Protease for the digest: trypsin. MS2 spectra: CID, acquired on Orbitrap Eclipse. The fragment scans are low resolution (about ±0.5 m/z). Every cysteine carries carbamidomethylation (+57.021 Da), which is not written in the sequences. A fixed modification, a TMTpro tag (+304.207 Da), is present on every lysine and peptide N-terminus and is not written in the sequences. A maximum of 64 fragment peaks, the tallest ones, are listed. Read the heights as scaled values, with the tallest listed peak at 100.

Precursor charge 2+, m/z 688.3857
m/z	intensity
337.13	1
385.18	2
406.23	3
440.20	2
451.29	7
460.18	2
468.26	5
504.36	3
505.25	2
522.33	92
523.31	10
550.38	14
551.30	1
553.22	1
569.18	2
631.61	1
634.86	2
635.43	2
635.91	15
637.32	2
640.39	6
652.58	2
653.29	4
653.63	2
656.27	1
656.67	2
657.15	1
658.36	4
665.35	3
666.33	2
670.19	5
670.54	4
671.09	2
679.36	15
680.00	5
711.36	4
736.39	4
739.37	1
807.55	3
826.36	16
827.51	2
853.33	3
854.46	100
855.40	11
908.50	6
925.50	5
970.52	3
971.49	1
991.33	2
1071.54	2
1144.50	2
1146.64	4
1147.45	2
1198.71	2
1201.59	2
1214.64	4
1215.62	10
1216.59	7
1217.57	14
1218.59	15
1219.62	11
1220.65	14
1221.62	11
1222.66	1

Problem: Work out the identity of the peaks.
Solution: 522.33 -> y4, 736.39 -> y6 +VD, 970.52 -> y8 +FS, 406.23 -> b1 +T, 640.39 -> b3 +FS, 854.46 -> b5 +VD, 991.33 -> b6 +H, 1201.59 -> b8 +PI, 504.36 -> y4-H2O, 711.36 -> a4, 679.36 -> precursor-H2O 2+, 523.31 -> y4 isotope, 855.40 -> b5 isotope, 971.49 -> y8 isotope

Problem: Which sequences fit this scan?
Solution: TFSVDHPIR
Match probability: 0.99

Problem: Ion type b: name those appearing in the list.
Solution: b1, b3, b5, b6 and b8.

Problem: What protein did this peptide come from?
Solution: Two-component system response regulator (KY5_7549, A0A291QM11), residues 5 to 13; it is shared, with other genes numbering 1.